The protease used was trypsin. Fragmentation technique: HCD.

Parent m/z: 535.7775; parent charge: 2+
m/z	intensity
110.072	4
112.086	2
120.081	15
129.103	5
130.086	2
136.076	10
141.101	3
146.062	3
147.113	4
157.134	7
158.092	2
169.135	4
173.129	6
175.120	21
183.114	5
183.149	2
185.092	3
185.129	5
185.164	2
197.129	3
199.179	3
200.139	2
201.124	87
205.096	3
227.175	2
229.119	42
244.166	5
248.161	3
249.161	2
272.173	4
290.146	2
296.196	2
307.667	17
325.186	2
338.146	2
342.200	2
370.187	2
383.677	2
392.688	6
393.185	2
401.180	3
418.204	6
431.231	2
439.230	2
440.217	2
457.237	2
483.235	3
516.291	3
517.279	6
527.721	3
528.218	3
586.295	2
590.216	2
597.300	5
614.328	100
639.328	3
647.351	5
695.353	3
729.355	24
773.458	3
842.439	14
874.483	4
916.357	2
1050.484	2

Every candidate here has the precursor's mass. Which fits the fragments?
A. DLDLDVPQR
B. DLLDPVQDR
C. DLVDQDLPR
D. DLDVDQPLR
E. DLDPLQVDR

DLLDPVQDR, labeled B.

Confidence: 99%
Matched peaks: 112.09 = imm. R-17, 158.09 = y1-17, 169.14 = int PV-28, 175.12 = y1, 197.13 = int PV, 199.18 = int LL-28, 201.12 = a2, 227.18 = int LL, 229.12 = b2, 290.15 = y2, 307.67 = y5(2+), 325.19 = int PVQ, 342.20 = b3, 401.18 = y3-17, 418.20 = y3, 440.22 = int DPVQ, 517.28 = y4, 597.30 = y5-17, 614.33 = y5, 729.36 = y6, 842.44 = y7